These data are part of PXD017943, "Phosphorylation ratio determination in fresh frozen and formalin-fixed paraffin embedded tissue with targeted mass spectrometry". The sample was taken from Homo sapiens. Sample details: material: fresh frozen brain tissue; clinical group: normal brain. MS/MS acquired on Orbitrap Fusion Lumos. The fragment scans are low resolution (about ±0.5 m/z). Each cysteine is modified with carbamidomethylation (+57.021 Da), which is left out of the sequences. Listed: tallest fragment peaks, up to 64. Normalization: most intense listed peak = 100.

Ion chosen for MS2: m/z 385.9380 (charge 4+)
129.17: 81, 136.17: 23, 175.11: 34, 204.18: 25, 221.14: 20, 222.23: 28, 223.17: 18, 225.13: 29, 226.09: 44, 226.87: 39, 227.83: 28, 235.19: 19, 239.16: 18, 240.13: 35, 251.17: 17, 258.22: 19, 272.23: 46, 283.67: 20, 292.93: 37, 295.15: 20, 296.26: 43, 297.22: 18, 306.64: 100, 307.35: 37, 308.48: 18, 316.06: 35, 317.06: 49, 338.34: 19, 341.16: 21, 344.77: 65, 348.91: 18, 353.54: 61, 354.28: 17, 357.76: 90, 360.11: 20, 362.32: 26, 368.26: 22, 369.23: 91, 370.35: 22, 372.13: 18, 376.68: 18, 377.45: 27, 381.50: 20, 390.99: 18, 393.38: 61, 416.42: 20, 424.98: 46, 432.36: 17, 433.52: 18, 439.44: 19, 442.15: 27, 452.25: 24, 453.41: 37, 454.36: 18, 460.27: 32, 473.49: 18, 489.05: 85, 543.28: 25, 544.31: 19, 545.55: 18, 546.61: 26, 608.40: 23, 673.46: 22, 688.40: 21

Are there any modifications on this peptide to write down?
Yes, record phosphorylation on T5.

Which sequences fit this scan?
EGKYT[+79.9663]PPPHHIGK
Confidence: 0.95
Other possibilities: nothing close

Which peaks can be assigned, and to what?
- 129.17: y1-H2O
- 136.17: immonium Y
- 204.18: y2
- 317.06: y3
- 344.77: y6++
- 393.38: y7++
- 688.40: y6

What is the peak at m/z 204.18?
Identity of m/z 204.18: y2 - the last 2 residues (GK), charge 1+.

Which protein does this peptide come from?
NADH dehydrogenase [ubiquinone] iron-sulfur protein 5 (NDUFS5, O43920), residues 89 to 101.